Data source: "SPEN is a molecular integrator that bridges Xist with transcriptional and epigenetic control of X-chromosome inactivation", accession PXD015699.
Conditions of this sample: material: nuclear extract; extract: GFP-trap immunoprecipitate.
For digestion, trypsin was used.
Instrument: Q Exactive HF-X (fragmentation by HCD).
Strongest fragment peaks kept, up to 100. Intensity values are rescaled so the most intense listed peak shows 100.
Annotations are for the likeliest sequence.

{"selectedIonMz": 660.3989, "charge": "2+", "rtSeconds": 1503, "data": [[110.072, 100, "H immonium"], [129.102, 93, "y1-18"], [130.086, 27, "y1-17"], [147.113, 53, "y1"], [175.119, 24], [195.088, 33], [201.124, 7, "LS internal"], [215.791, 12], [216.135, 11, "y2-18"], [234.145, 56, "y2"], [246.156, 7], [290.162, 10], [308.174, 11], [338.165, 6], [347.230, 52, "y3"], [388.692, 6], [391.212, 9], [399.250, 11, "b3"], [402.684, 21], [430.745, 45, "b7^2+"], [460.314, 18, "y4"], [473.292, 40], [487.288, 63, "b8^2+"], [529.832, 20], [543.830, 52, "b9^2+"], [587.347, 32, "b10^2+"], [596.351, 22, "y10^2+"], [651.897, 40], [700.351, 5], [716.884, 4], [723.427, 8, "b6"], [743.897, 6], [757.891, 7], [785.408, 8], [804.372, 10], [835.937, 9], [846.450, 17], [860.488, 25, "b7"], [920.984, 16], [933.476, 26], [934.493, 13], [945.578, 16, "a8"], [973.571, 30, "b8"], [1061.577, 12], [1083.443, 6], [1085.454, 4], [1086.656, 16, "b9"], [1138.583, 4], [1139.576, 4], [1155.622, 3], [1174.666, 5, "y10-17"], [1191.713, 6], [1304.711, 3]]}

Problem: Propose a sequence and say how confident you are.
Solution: KNRPNLHILSK
Certainty: almost certain
Probably mixed in: HGLTHEELKSPREPGYK (3+), giving 195.088 b2; 308.174 b3; 846.450 y7; 933.476 y8; 1061.577 y9